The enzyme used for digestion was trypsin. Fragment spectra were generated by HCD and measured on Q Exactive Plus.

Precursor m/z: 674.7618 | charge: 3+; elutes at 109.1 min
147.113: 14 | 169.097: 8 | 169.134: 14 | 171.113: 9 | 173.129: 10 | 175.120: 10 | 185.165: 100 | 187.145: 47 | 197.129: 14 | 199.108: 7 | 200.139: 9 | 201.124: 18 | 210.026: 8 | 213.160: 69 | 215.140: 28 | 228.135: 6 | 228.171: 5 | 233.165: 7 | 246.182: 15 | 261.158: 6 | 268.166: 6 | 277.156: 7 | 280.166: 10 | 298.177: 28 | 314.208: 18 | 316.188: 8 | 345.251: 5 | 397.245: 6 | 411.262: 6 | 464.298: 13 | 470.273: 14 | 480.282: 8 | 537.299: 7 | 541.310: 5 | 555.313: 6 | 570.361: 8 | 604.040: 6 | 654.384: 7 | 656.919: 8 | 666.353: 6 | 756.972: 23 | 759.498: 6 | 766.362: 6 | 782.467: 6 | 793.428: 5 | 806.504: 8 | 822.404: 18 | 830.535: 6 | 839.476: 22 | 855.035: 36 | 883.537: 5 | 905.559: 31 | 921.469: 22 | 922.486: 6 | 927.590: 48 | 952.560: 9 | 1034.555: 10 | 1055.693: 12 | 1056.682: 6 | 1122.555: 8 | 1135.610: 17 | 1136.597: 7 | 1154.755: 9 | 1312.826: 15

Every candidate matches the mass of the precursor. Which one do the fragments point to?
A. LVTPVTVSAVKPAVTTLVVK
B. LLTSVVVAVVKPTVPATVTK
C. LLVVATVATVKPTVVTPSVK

It is A, LVTPVTVSAVKPAVTTLVVK.

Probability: 99%
Peak labels:
185.165  a2
213.160  b2
927.590  y9
187.145  internal-TL-CO
855.035  y17 2+
905.559  y18 2+
298.177  internal-VTP
215.140  internal-TL
756.972  y15 2+
201.124  internal-VT
314.208  b3
246.182  y2
1312.826  y13
169.134  internal-PV-CO
147.113  y1
197.129  internal-PV
464.298  y9 2+
1055.693  y10
280.166  internal-VTP-H2O
173.129  y3 2+
171.113  internal-AV
1154.755  y11
656.919  y13 2+
169.097  internal-PA
570.361  y17 3+
806.504  y16 2+
316.188  internal-TTL
199.108  internal-TP
397.245  internal-VTPV
268.166  internal-PAV
604.040  y18 3+
555.313  internal-PVTVSA
759.498  y7
411.262  b4
830.535  y8
228.171  y2-H2O
345.251  y3